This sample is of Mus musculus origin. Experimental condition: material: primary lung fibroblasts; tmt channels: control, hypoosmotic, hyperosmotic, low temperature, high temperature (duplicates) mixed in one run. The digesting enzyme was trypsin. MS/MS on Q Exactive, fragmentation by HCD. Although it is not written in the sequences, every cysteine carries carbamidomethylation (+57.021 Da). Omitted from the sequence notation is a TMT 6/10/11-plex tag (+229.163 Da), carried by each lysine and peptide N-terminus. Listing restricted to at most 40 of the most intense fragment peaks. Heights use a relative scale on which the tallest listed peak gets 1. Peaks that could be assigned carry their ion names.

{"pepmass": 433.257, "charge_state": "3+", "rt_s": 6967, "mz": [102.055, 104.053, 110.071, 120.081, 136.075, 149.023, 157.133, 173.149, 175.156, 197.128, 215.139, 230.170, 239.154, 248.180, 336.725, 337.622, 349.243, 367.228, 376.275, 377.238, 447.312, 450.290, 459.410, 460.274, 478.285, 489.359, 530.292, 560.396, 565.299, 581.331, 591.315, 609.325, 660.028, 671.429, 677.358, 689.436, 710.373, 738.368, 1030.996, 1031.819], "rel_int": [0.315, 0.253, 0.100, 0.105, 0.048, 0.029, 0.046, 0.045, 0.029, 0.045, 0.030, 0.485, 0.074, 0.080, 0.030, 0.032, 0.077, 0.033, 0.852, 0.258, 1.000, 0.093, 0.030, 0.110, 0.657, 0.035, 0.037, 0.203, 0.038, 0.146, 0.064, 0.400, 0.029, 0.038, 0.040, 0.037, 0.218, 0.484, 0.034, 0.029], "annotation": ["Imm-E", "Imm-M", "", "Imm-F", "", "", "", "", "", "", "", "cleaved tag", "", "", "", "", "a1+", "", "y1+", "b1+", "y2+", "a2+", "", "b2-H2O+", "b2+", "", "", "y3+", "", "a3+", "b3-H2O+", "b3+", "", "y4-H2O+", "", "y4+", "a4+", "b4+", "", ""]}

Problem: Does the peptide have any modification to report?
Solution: No, there is none to report.

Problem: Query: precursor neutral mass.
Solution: That works out to 1296.749 Da: (m/z − 1.00728) × 3.

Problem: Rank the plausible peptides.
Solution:
- FTMELAK - 0.99

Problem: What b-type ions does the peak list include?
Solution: b1, b2, b3 and b4.

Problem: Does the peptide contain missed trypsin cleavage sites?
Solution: No.